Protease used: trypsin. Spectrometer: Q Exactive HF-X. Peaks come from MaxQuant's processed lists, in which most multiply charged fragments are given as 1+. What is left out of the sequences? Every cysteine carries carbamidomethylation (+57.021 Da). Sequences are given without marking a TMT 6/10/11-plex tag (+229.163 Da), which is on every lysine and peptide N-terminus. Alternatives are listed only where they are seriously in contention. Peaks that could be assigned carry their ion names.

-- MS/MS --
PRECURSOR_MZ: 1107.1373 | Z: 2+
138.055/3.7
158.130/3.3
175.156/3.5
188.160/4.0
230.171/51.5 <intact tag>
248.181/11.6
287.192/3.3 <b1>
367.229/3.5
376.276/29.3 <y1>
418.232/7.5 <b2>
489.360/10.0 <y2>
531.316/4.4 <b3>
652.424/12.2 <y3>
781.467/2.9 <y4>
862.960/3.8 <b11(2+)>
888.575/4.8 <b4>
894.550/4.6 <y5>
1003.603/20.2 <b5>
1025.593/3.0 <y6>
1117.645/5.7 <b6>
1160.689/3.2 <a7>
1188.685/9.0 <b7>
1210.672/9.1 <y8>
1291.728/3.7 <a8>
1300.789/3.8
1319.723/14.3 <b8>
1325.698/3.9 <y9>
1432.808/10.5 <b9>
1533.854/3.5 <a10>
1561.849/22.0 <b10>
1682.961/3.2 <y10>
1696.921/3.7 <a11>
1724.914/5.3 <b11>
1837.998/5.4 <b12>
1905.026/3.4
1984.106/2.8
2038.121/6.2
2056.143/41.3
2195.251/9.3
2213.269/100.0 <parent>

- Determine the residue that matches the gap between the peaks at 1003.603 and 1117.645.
  The interval measures 114.042 and matches asparagine (N), residue mass 114.043.

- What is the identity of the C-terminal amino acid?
  Lysine, i.e. K.

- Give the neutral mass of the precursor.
  Computed: 2212.260 Da. Method: (m/z − 1.00728) × 2.

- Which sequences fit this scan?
  GMLKDNAMLEYLK [confident, 99%]

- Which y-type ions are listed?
  y1, y2, y3, y4, y5, y6, y8, y9 and y10.